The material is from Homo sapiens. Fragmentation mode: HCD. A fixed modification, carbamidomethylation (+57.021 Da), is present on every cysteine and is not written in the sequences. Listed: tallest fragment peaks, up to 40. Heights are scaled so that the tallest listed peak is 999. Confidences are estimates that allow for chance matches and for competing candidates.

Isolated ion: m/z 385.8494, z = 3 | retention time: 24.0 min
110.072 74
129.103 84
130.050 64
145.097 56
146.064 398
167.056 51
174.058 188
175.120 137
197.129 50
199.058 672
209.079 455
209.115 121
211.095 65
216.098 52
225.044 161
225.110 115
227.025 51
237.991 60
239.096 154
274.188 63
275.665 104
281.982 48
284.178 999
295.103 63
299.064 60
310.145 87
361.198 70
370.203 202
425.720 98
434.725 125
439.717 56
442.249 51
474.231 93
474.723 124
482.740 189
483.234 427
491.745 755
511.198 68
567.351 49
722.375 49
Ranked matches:
* [Acetyl]-MNEGDHRVR [99%]
Cleavages seen: 6 of 8
Ion assignments:
110.072 74 imm(H)
129.103 84 ?
130.050 64 ?
145.097 56 ?
146.064 398 a1
167.056 51 ?
174.058 188 b1
175.120 137 y1
197.129 50 ?
199.058 672 ?
209.079 455 ?
209.115 121 ?
211.095 65 ?
216.098 52 ?
225.044 161 ?
225.110 115 ?
227.025 51 ?
237.991 60 ?
239.096 154 ?
274.188 63 y2
275.665 104 y4-NH3++
281.982 48 ?
284.178 999 y4++
295.103 63 ?
299.064 60 ?
310.145 87 ?
361.198 70 y6-H2O++
370.203 202 y6++
425.720 98 y7-H2O++
434.725 125 y7++
439.717 56 ?
442.249 51 ?
474.231 93 ?
474.723 124 ?
482.740 189 y8-H2O++
483.234 427 y8-NH3++
491.745 755 y8++
511.198 68 ?
567.351 49 y4
722.375 49 y6-NH3